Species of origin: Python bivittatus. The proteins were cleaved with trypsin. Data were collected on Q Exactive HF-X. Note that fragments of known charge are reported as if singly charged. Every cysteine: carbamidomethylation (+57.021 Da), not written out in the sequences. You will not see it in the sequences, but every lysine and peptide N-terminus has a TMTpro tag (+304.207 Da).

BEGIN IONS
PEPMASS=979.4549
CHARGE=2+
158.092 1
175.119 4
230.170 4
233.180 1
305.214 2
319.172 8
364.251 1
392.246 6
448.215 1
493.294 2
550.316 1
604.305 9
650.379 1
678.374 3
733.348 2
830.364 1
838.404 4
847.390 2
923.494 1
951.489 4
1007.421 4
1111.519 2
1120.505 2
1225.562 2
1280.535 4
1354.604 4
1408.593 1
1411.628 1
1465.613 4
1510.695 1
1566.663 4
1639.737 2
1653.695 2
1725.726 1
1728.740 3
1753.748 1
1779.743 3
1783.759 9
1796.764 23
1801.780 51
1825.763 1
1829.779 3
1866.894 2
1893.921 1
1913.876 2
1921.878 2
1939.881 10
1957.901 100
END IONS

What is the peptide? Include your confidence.
* STGQCICNEGVEGSR [secure, 99%]

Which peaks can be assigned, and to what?
158.09: y1-NH3; 175.12: y1; 305.21: cleaved tag; 319.17: y3; 364.25: a1; 392.25: b1; 448.22: y4; 493.29: b2; 550.32: b3; 604.31: y6; 650.38: a4; 678.37: b4; 733.35: y7; 830.36: y8-NH3; 838.40: b5; 847.39: y8; 923.49: a6; 951.49: b6; 1007.42: y9; 1111.52: b7; 1120.51: y10; 1225.56: b8; 1280.54: y11; 1354.60: b9; 1408.59: y12; 1411.63: b10; 1465.61: y13; 1510.70: b11; 1566.66: y14; 1639.74: b12; 1957.90: precursor